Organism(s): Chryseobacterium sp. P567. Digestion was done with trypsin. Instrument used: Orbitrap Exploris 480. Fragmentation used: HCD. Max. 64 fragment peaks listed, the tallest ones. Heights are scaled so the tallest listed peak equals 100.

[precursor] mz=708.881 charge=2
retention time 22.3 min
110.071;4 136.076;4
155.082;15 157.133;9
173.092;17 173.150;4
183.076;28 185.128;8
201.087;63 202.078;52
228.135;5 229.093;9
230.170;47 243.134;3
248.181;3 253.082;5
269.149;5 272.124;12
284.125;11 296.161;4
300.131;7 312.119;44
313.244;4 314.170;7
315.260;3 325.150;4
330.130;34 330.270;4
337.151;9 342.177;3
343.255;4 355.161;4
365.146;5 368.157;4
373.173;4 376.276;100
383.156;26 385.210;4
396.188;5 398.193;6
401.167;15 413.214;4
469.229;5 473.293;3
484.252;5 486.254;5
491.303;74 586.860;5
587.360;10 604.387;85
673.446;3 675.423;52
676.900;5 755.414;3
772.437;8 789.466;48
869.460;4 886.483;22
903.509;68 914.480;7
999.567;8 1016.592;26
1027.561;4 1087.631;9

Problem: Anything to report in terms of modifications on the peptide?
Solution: Yes, it has a TMT 6/10/11-plex tag on K11.

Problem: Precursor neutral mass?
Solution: From (m/z − 1.00728) × 2 we get 1415.747 Da.

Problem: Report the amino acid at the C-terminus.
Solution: The residue is lysine (K).

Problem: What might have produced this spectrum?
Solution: EAEALNNALDK[TMT6plex] [very high]

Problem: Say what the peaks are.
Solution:
mz,ion
376.276,y1
491.303,y2
604.387,y3
675.423,y4
789.466,y5
903.509,y6
1016.592,y7
1087.631,y8
201.087,b2
330.130,b3
401.167,b4
473.293,y2-H2O
587.360,y3-NH3
772.437,y5-NH3
886.483,y6-NH3
999.567,y7-NH3
183.076,b2-H2O
312.119,b3-H2O
383.156,b4-H2O
173.092,a2
373.173,a4
157.133,int AL-CO
185.128,int AL
228.135,int LN
229.093,int NN
272.124,int AEA
296.161,int EAL-H2O
300.131,int NNA
314.170,int EAL
342.177,int LNN
385.210,int AEAL
413.214,int ALNN
230.170,whole tag

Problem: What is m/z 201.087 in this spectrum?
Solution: At m/z 201.087 the ion is b2, which denotes the first 2 residues (EA), charge 1+.

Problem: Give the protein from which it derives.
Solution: DUF937 domain-containing protein (EG352_12570, A0A3G5YYH9, Chryseobacterium indologenes), residues 54 to 64; the same sequence is also encoded elsewhere (other genes: 4).

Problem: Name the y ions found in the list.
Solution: y1, y2, y3, y4, y5, y6, y7 and y8.

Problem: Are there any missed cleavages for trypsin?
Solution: Missed sites: 0.